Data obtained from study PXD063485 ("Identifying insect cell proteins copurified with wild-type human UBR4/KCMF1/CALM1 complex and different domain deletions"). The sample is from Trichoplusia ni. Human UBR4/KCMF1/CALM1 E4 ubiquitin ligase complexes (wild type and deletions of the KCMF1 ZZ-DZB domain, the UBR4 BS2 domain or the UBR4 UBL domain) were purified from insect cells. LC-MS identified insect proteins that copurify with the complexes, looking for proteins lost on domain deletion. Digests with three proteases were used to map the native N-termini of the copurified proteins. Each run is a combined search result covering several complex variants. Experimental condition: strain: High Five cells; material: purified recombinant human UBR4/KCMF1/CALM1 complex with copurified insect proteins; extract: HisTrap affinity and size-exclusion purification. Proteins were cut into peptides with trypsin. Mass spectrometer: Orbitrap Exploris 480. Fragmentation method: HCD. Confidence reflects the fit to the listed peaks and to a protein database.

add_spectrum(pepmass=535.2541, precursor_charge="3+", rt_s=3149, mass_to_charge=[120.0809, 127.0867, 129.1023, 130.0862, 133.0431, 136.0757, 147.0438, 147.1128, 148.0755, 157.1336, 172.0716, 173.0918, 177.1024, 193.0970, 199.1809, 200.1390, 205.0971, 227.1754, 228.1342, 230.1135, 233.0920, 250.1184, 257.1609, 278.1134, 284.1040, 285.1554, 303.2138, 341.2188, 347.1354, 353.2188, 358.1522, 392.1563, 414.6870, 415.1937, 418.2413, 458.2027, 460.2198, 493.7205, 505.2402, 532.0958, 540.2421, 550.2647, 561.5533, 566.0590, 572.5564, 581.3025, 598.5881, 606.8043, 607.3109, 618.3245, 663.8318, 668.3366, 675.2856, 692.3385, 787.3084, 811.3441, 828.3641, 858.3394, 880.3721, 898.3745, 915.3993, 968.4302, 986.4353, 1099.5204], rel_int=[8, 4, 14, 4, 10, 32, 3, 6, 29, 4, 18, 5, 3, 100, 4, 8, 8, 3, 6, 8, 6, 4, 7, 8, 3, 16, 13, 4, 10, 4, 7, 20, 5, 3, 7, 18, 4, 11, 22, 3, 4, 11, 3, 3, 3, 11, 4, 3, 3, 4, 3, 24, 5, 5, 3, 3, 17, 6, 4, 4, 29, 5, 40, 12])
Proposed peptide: (cam)-YGNLLASC(cam)SYDRK
Confidence in the match: 0.90
Mods: carbamidomethylation on the N-terminus and carbamidomethylation on C8 | Intensity explained: 77% | Backbone bonds with an ion: 12 of 12 | Measured neutral mass: 1602.740 Da | Residues whose order the peaks leave open: none
Annotated peaks: 147.1128 (y1); 303.2138 (y2); 418.2413 (y3); 581.3025 (y4); 668.3366 (y5); 828.3641 (y6); 414.6870 (y6^2+); 915.3993 (y7); 458.2027 (y7^2+); 986.4353 (y8); 493.7205 (y8^2+); 1099.5204 (y9); 550.2647 (y9^2+); 606.8043 (y10^2+); 663.8318 (y11^2+); 692.3385 (y12^2+); 278.1134 (b2); 392.1563 (b3); 505.2402 (b4); 618.3245 (b5); 129.1023 (y1-18); 130.0862 (y1-17); 811.3441 (y6-17); 898.3745 (y7-17); 968.4302 (y8-18); 193.0970 (a1); 250.1184 (a2); 172.0716 (int. GN); 199.1809 (int. LL-28); 200.1390 (int. NL-28); 227.1754 (int. LL); 228.1342 (int. NL); 285.1554 (int. GNL); 341.2188 (int. NLL); 133.0431 (imm(C(cam))); 136.0757 (imm(Y)); 607.3109 (y10^2+ isotope)